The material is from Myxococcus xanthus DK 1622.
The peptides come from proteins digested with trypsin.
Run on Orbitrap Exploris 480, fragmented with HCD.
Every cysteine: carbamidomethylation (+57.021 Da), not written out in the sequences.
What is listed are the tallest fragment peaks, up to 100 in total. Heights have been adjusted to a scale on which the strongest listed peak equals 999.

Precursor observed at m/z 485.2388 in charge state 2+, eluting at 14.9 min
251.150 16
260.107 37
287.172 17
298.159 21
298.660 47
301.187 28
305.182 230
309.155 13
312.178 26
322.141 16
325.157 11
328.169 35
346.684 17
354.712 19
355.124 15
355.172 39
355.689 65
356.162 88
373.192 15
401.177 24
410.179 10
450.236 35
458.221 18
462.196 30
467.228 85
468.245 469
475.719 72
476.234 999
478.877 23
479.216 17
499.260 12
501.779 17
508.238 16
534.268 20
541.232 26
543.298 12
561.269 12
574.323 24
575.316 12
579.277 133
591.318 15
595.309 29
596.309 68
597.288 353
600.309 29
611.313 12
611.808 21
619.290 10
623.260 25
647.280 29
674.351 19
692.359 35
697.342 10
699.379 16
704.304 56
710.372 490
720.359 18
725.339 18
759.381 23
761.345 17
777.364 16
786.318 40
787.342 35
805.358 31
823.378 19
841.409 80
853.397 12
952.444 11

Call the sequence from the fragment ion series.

The precursor sits at m/z 485.2388 with charge 2+, so the neutral mass is 968.463 Da.

y series read C-terminus first; origin at water plus a proton (19.018):
y(n) 305.182: +286.164 = an unread stretch
y(n) 468.245: +163.063 = Y
y(n) 597.288: +129.043 = E
y(n) 710.372: +113.084 = L/I
y(n) 841.409: +131.037 = M
Between the last y ion and the whole peptide (MH+): 128.06 = Q

b ladder, read from the N-terminal end, beginning with a proton (1.007):
b2 260.107: +259.100 = tentatively C(+57.02) + V, or M + Q, order unknown
b3 373.192: +113.085 = L/I

Partial sequence: QMLEY(286.164 Da). I and L are not distinguished.

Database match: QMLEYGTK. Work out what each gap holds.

286.164 = GTK (calculated 286.164)
Total: 968.464 Da calculated, 968.463 Da from the precursor.

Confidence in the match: 99%
Assignments: 260.107 -> b2; 287.172 -> y3-H2O; 305.182 -> y3; 322.141 -> internal-YGT; 346.684 -> y6-H2O 2+; 355.689 -> y6 2+; 356.162 -> b3-NH3; 373.192 -> b3; 450.236 -> y4-H2O; 468.245 -> y4; 476.234 -> precursor-H2O 2+; 579.277 -> y5-H2O; 597.288 -> y5; 647.280 -> b5-H2O; 692.359 -> y6-H2O; 704.304 -> b6-H2O; 710.372 -> y6; 805.358 -> b7-H2O; 841.409 -> y7